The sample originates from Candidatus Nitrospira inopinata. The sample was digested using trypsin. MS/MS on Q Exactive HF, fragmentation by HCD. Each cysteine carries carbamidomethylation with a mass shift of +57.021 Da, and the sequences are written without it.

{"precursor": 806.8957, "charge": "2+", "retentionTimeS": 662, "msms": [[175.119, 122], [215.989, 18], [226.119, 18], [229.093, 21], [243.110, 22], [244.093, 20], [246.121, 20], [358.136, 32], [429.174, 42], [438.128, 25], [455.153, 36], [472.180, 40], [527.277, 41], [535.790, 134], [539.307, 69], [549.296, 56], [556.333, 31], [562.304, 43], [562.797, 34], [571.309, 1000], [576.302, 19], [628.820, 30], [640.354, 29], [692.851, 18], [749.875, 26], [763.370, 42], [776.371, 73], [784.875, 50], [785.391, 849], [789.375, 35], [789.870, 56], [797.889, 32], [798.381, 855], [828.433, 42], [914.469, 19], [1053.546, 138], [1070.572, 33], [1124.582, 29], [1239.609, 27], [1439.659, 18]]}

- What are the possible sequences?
  [Carbamyl]-ANQDAPQSTTPQRR (very likely, 85%)

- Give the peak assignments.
  175.12 y1, 226.12 internal PQ, 229.09 b2, 243.11 internal NQ, 244.09 internal QD, 358.14 internal NQD, 429.17 internal NQDA, 455.15 b4-17, 472.18 b4, 527.28 y9-17(2+), 535.79 y9(2+), 539.31 y4-17, 556.33 y4, 562.30 y10-18(2+), 562.80 y10-17(2+), 571.31 y10(2+), 628.82 y11(2+), 640.35 y5-17, 692.85 y12(2+), 749.88 y13(2+), 797.89 precursor-18(2+), 798.38 precursor-17(2+), 828.43 y7-17, 1053.55 y9-17, 1070.57 y9, 1124.58 y10-17, 1239.61 y11-17

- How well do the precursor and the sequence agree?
  The m/z calculates to 806.8929, so the error is +3.4 ppm.

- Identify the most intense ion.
  For m/z 571.309, the assignment is y10(2+): the last 10 residues (APQSTTPQRR), charge 2+.

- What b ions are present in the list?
  b2 and b4.

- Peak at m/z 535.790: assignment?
  Identity of m/z 535.790: y9(2+) - the last 9 residues (PQSTTPQRR), charge 2+.